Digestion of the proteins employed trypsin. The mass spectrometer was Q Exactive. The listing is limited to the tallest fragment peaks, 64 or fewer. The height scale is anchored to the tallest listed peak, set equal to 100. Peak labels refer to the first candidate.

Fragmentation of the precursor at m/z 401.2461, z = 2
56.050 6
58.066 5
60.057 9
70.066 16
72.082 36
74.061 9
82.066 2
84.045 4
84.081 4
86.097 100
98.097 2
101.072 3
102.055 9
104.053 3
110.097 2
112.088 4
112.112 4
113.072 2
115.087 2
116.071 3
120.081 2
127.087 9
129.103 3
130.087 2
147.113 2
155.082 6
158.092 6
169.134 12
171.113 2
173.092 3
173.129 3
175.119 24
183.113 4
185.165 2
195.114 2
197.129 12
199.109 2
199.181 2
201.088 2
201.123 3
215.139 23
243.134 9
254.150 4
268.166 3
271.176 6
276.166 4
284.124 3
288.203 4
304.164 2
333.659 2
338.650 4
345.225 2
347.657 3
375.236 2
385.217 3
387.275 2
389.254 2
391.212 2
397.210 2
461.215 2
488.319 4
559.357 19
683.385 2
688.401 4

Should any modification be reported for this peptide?
None to report.

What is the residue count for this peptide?
Residues: 7.

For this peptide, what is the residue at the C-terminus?
Arginine, R.

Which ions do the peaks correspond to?
175.119 -> y1 +R, 288.203 -> y2 +L, 387.275 -> y3 +V, 488.319 -> y4 +T, 559.357 -> y5 +A, 688.401 -> y6 +E, 243.134 -> b2 +LE, 158.092 -> y1-NH3, 271.176 -> y2-NH3, 397.210 -> b4-H2O, 215.139 -> a2, 155.082 -> int(AT-H2O), 173.092 -> int(AT), 173.129 -> int(TV-CO), 183.113 -> int(TV-H2O), 201.088 -> int(EA), 201.123 -> int(TV), 72.082 -> imm. V, 74.061 -> imm. T, 84.045 -> imm. E-H2O, 86.097 -> imm. L/I, 102.055 -> imm. E, 112.088 -> imm. R-NH3

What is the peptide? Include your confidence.
* LEATVLR (prob. 0.99)

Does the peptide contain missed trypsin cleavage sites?
None.

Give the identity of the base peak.
The peak at m/z 86.097 is the ion imm. L/I, which here means the immonium ion of leucine or isoleucine.

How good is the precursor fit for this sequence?
Since the calculated m/z is 401.2451, the error works out to +2.5 ppm.

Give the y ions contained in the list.
y1, y2, y3, y4, y5 and y6.